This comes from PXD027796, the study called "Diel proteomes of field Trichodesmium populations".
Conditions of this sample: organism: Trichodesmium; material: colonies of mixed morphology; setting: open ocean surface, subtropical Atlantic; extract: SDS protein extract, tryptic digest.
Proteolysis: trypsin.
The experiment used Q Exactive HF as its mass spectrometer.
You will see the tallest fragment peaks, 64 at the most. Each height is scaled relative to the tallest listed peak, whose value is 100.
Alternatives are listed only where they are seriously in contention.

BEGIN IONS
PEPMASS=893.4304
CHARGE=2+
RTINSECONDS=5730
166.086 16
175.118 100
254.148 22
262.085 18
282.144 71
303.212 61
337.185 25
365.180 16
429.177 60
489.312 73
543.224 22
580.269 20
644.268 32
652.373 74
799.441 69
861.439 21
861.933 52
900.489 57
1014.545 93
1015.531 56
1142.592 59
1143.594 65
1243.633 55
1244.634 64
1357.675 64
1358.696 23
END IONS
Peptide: (pyro)-QAVM(ox)NTQNTFYSVKR
Chance of being right: 0.99
Mods: cyclisation to pyroglutamate on the N-terminus and oxidation on M4 | Chemical formula: C77H120N22O25S | Calculated mass: 1784.8516 Da | Bond coverage: 10 of 14 | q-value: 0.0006 | Neutral mass: 1784.846 Da
What each peak is: 175.118 y1; 303.212 y2; 489.312 y4; 652.373 y5; 799.441 y6; 900.489 y7; 1142.592 y9; 1243.633 y10; 1357.675 y11; 282.144 b3; 429.177 b4; 543.224 b5; 644.268 b6; 365.180 b4-CH4SO; 580.269 b6-CH4SO; 254.148 a3; 262.085 int(M(ox)N); 1143.594 y9 isotope; 1244.634 y10 isotope